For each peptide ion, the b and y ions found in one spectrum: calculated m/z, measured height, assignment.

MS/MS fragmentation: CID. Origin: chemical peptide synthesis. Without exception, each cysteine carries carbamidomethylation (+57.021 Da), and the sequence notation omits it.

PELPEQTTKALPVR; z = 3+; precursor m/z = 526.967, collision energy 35
175.119 = 2.0 = y1
227.103 = 28.0 = b2
340.187 = 16.0 = b3
342.232 = 2.0 = y6^2
371.240 = 7.0 = y3
392.756 = 3.0 = y7^2
443.279 = 2.0 = y8^2
484.324 = 6.0 = y4
507.309 = 10.0 = y9^2
512.769 = 2.0 = b9^2
548.288 = 1.0 = b10^2
555.361 = 12.0 = y5
566.282 = 2.0 = b5
571.830 = 5.0 = y10^2
620.356 = 100.0 = y11^2
676.898 = 67.0 = y12^2
683.456 = 4.0 = y6
694.341 = 3.0 = b6
702.890 = 1.0 = b13^2
741.420 = 35.0 = y13^2
784.504 = 2.0 = y7
885.552 = 2.0 = y8

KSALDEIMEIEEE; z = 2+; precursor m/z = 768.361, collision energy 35
277.103 = 10.0 = y2
400.255 = 4.0 = b4
406.146 = 15.0 = y3
509.250 = 3.0 = b9^2
515.282 = 6.0 = b5
519.230 = 16.0 = y4
565.792 = 10.0 = b10^2
630.313 = 21.0 = b11^2
644.325 = 11.0 = b6
648.272 = 17.0 = y5
694.834 = 80.0 = b12^2
757.409 = 30.0 = b7
779.313 = 12.0 = y6
888.450 = 37.0 = b8
892.397 = 7.0 = y7
1017.492 = 53.0 = b9
1021.439 = 4.0 = y8
1130.576 = 100.0 = b10
1136.466 = 3.0 = y9
1259.619 = 60.0 = b11
1388.661 = 7.0 = b12

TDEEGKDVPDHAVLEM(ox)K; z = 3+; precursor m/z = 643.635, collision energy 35
217.082 = 4.0 = b2
294.148 = 13.0 = y2
346.124 = 3.0 = b3
422.223 = 15.0 = y7^2
423.191 = 6.0 = y3
475.167 = 3.0 = b4
479.737 = 2.0 = y8^2
486.219 = 2.0 = b9^2
528.263 = 19.0 = y9^2
532.189 = 1.0 = b5
536.275 = 11.0 = y4
577.797 = 100.0 = y10^2
612.262 = 17.0 = b11^2
635.343 = 23.0 = y5
647.781 = 2.0 = b12^2
660.284 = 3.0 = b6
697.315 = 9.0 = b13^2
699.358 = 3.0 = y12^2
706.380 = 14.0 = y6
727.869 = 21.0 = y13^2
753.857 = 5.0 = b14^2
775.310 = 48.0 = b7
792.390 = 9.0 = y14^2
818.378 = 31.0 = b15^2
843.439 = 7.0 = y7
856.912 = 14.0 = y15^2
874.379 = 14.0 = b8
891.896 = 5.0 = b16^2
914.425 = 3.0 = y16^2
958.466 = 3.0 = y8
1055.519 = 4.0 = y9
1086.459 = 10.0 = b10

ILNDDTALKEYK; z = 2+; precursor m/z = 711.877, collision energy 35
227.175 = 6.0 = b2
310.176 = 34.0 = y2
341.218 = 4.0 = b3
439.219 = 10.0 = y3
456.245 = 8.0 = b4
484.258 = 4.0 = y8^2
492.772 = 1.0 = b9^2
541.772 = 4.0 = y9^2
557.293 = 1.0 = b10^2
567.314 = 19.0 = y4
571.272 = 9.0 = b5
598.793 = 100.0 = y10^2
638.825 = 3.0 = b11^2
655.335 = 55.0 = y11^2
672.320 = 5.0 = b6
680.398 = 21.0 = y5
743.357 = 6.0 = b7
751.435 = 12.0 = y6
852.483 = 36.0 = y7
856.441 = 8.0 = b8
967.509 = 34.0 = y8
984.536 = 7.0 = b9
1082.536 = 23.0 = y9
1113.579 = 54.0 = b10
1196.579 = 58.0 = y10
1276.642 = 16.0 = b11
1309.663 = 2.0 = y11

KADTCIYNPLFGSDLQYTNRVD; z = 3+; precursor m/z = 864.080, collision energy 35
389.214 = 3.2 = y3
503.257 = 9.7 = y4
532.247 = 6.5 = b9^2
588.790 = 9.7 = b10^2
604.305 = 12.9 = y5
605.789 = 6.5 = y10^2
634.299 = 3.2 = y11^2
662.324 = 16.1 = b11^2
689.329 = 6.5 = b6
690.834 = 6.5 = b12^2
707.833 = 6.5 = y12^2
734.350 = 9.7 = b13^2
767.368 = 22.6 = y6
791.864 = 16.1 = b14^2
812.902 = 9.7 = y14^2
848.406 = 16.1 = b15^2
852.392 = 9.7 = b7
895.427 = 9.7 = y7
912.435 = 32.2 = b16^2
966.435 = 9.7 = b8
993.967 = 29.0 = b17^2
1008.511 = 3.2 = y8
1044.491 = 19.4 = b18^2
1101.512 = 9.7 = b19^2
1123.538 = 3.2 = y9
1176.572 = 6.5 = b10
1179.563 = 100.0 = b20^2
1210.570 = 3.2 = y10
1267.591 = 6.5 = y11
1323.640 = 6.5 = b11
1414.660 = 3.2 = y12

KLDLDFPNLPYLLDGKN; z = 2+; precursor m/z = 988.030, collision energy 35
318.177 = 11.0 = y3
357.213 = 8.0 = b3
433.204 = 11.0 = y4
470.297 = 8.0 = b4
472.248 = 4.0 = b8^2
528.790 = 3.0 = b9^2
546.288 = 13.0 = y5
573.811 = 1.0 = y10^2
577.316 = 2.0 = b10^2
585.324 = 59.0 = b5
622.338 = 2.0 = y11^2
658.848 = 2.0 = b11^2
659.372 = 19.0 = y6
695.872 = 2.0 = y12^2
715.390 = 12.0 = b12^2
732.393 = 64.0 = b6
771.932 = 3.0 = b13^2
809.927 = 2.0 = y14^2
822.436 = 6.0 = y7
829.445 = 8.0 = b7
857.956 = 5.0 = b15^2
867.441 = 1.0 = y15^2
919.488 = 95.0 = y8
922.004 = 13.0 = b16^2
923.983 = 3.0 = y16^2
943.488 = 16.0 = b8
1032.572 = 13.0 = y9
1056.572 = 100.0 = b9
1146.615 = 8.0 = y10
1153.625 = 5.0 = b10
1243.668 = 91.0 = y11
1316.688 = 22.0 = b11
1390.737 = 66.0 = y12
1429.773 = 30.0 = b12
1505.763 = 11.0 = y13
1542.857 = 31.0 = b13
1618.848 = 11.0 = y14
1657.884 = 33.0 = b14
1714.905 = 7.0 = b15
1733.875 = 9.0 = y15
1846.958 = 2.0 = y16

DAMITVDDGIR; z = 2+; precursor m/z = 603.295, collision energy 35
175.119 = 1.0 = y1
187.071 = 2.0 = b2
288.203 = 1.0 = y2
318.112 = 36.0 = b3
345.224 = 4.0 = y3
431.196 = 37.0 = b4
444.743 = 2.0 = y8^2
460.251 = 5.0 = y4
510.263 = 23.0 = y9^2
532.244 = 14.0 = b5
545.782 = 3.0 = y10^2
575.278 = 29.0 = y5
631.312 = 8.0 = b6
674.347 = 24.0 = y6
746.339 = 3.0 = b7
775.394 = 100.0 = y7
861.366 = 3.0 = b8
888.479 = 37.0 = y8
918.387 = 2.0 = b9
1019.519 = 4.0 = y9
1031.471 = 7.0 = b10

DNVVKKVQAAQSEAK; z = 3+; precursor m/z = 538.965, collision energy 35
218.150 = 15.0 = y2
230.077 = 20.0 = b2
281.645 = 1.0 = y5^2
317.164 = 2.0 = y6^2
329.146 = 18.0 = b3
392.240 = 7.0 = b7^2
416.712 = 3.0 = y8^2
428.214 = 9.0 = b4
434.225 = 10.0 = y4
456.269 = 8.0 = b8^2
466.246 = 3.0 = y9^2
491.788 = 7.0 = b9^2
527.306 = 23.0 = b10^2
530.293 = 39.0 = y10^2
556.309 = 7.0 = b5
562.283 = 8.0 = y5
591.336 = 7.0 = b11^2
594.341 = 43.0 = y11^2
633.320 = 22.0 = y6
634.852 = 14.0 = b12^2
643.875 = 100.0 = y12^2
684.404 = 25.0 = b6
693.409 = 51.0 = y13^2
699.373 = 42.0 = b13^2
704.357 = 19.0 = y7
734.891 = 9.0 = b14^2
750.431 = 9.0 = y14^2
783.472 = 4.0 = b7
832.416 = 4.0 = y8
911.531 = 1.0 = b8
931.484 = 5.0 = y9
1053.605 = 1.0 = b10
1059.579 = 1.0 = y10

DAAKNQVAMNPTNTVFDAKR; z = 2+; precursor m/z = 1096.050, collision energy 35
374.251 = 18.0 = y3
489.278 = 4.0 = y4
500.246 = 5.0 = b5
628.305 = 5.0 = b6
636.346 = 15.0 = y5
727.373 = 10.0 = b7
728.846 = 4.0 = b14^2
735.415 = 7.0 = y6
782.401 = 3.0 = y14^2
798.410 = 6.0 = b8
836.462 = 12.0 = y7
846.430 = 2.0 = y15^2
903.452 = 13.0 = y16^2
929.451 = 14.0 = b9
950.505 = 9.0 = y8
967.499 = 21.0 = y17^2
1003.018 = 17.0 = y18^2
1008.994 = 9.0 = b19^2
1038.536 = 87.0 = y19^2
1043.494 = 25.0 = b10
1051.553 = 6.0 = y9
1140.547 = 1.0 = b11
1148.606 = 100.0 = y10
1241.594 = 3.0 = b12
1262.649 = 53.0 = y11
1355.637 = 3.0 = b13
1393.689 = 30.0 = y12
1456.685 = 2.0 = b14
1464.726 = 63.0 = y13
1555.753 = 4.0 = b15
1563.795 = 15.0 = y14
1691.853 = 7.0 = y15
1702.822 = 3.0 = b16
1805.896 = 9.0 = y16
1817.849 = 15.0 = b17

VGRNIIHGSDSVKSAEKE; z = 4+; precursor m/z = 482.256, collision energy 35
148.060 = 5.0 = y1
264.161 = 1.0 = b7^3
270.666 = 1.0 = b5^2
276.155 = 7.0 = y2
282.137 = 3.0 = y5^2
313.198 = 29.0 = b3
327.208 = 4.0 = b6^2
346.185 = 9.0 = y6^2
379.532 = 2.0 = b11^3
395.738 = 29.0 = b7^2
405.198 = 4.0 = y3
424.248 = 5.0 = b8^2
425.205 = 37.0 = y12^3
427.241 = 2.0 = b4
439.235 = 35.0 = y8^2
462.900 = 5.0 = y13^3
467.764 = 3.0 = b9^2
476.235 = 4.0 = y4
496.748 = 1.0 = y9^2
507.943 = 2.0 = b15^3
525.278 = 37.0 = b10^2
540.325 = 17.0 = b5
550.957 = 13.0 = b16^3
563.267 = 40.0 = y5
568.775 = 42.0 = y11^2
593.655 = 100.0 = b17^3
609.650 = 31.0 = y17^3
618.328 = 23.0 = b12^2
637.305 = 37.0 = y12^2
653.409 = 28.0 = b6
682.376 = 9.0 = b13^2
691.362 = 7.0 = y6
693.847 = 2.0 = y13^2
761.410 = 1.0 = b15^2
790.468 = 4.0 = b7
825.932 = 12.0 = b16^2

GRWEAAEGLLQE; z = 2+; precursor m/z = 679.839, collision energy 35
276.119 = 18.0 = y2
389.203 = 20.0 = y3
400.209 = 1.0 = b3
485.741 = 17.0 = b9^2
502.287 = 3.0 = y4
529.252 = 11.0 = b4
542.283 = 41.0 = b10^2
559.309 = 16.0 = y5
600.289 = 16.0 = b5
606.312 = 100.0 = b11^2
651.328 = 3.0 = y11^2
671.326 = 64.0 = b6
688.351 = 4.0 = y6
759.388 = 9.0 = y7
800.369 = 33.0 = b7
830.425 = 6.0 = y8
857.390 = 7.0 = b8
970.474 = 62.0 = b9
1083.558 = 58.0 = b10
1145.547 = 3.0 = y10
1211.617 = 4.0 = b11

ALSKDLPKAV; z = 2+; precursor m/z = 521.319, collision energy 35
185.128 = 11.0 = b2
189.123 = 13.0 = y2
272.160 = 3.0 = b3
317.218 = 6.0 = y3
385.742 = 4.0 = y7^2
400.255 = 4.0 = b4
414.271 = 32.0 = y4
427.261 = 17.0 = b8^2
429.258 = 43.0 = y8^2
462.779 = 100.0 = b9^2
485.800 = 8.0 = y9^2
515.282 = 13.0 = b5
527.355 = 7.0 = y5
628.366 = 46.0 = b6
642.382 = 17.0 = y6
725.419 = 8.0 = b7
770.477 = 6.0 = y7
853.514 = 32.0 = b8
857.509 = 26.0 = y8
924.551 = 1.0 = b9

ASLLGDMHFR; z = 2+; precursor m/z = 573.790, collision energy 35
175.119 = 2.0 = y1
272.160 = 11.0 = b3
322.187 = 11.0 = y2
353.160 = 2.0 = y5^2
381.671 = 5.0 = y6^2
385.245 = 6.0 = b4
413.200 = 2.0 = b8^2
438.213 = 29.0 = y7^2
442.266 = 2.0 = b5
459.246 = 10.0 = y3
494.755 = 27.0 = y8^2
538.271 = 13.0 = y9^2
557.293 = 5.0 = b6
590.287 = 17.0 = y4
688.333 = 2.0 = b7
705.314 = 15.0 = y5
762.335 = 100.0 = y6
825.392 = 9.0 = b8
875.419 = 28.0 = y7
972.461 = 5.0 = b9
988.503 = 3.0 = y8

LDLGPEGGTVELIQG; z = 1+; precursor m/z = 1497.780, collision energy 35
625.319 = 2.0 = b6
682.341 = 1.0 = b7
739.362 = 2.0 = b8
840.410 = 11.0 = b9
873.468 = 5.0 = y9
939.478 = 17.0 = b10
1068.521 = 28.0 = b11
1099.563 = 16.0 = y11
1156.584 = 20.0 = y12
1181.605 = 61.0 = b12
1269.668 = 17.0 = y13
1294.689 = 100.0 = b13
1422.747 = 75.0 = b14